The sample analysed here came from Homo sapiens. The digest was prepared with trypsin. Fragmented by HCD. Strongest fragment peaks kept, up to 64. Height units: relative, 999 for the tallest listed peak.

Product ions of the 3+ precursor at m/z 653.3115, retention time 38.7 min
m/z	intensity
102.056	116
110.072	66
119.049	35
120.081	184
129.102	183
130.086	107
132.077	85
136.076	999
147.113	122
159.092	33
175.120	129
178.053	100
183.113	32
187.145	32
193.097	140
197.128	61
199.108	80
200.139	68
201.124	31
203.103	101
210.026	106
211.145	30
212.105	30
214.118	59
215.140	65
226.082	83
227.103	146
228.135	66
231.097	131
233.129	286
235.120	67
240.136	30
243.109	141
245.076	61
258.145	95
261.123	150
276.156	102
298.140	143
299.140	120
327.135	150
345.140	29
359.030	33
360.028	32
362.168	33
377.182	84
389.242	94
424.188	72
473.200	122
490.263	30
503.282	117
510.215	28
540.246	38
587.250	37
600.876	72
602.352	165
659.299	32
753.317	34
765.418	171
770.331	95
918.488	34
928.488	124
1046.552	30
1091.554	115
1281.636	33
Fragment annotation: {"y1": 147.113, "y2": 276.156, "y3": 389.242, "y4": 503.282, "y5": 602.352, "y6": 765.418, "y7": 928.488, "y8": 1091.554, "b2": 231.097, "b3": 345.140, "b4": 473.200, "b7": 770.331, "y1-H2O": 129.102, "y1-NH3": 130.086, "y2-H2O": 258.145, "b3-H2O": 327.135, "b7-NH3": 753.317, "a2": 203.103, "int(PE-CO)": 199.108, "int(NI-CO)": 200.139, "int(VN)": 214.118, "int(PE)": 227.103, "int(NI)": 228.135, "int(PY-CO)": 233.129, "int(NQ)": 243.109, "int(PY)": 261.123, "int(PEA)": 298.140, "int(YVN)": 377.182, "int(PYY)": 424.188, "int(YYVN)": 540.246, "int(PYYY)": 587.250, "Imm-E": 102.056, "Imm-Y": 136.076}
Top candidate: TENQPEAPYYYVNIEK [0.99]
Precursor error: +1.1 ppm; Bond coverage: 12 of 15; Organism: Homo sapiens; Measured neutral mass: 1956.913 Da; Order taken from the database: T1-E2, P5-A7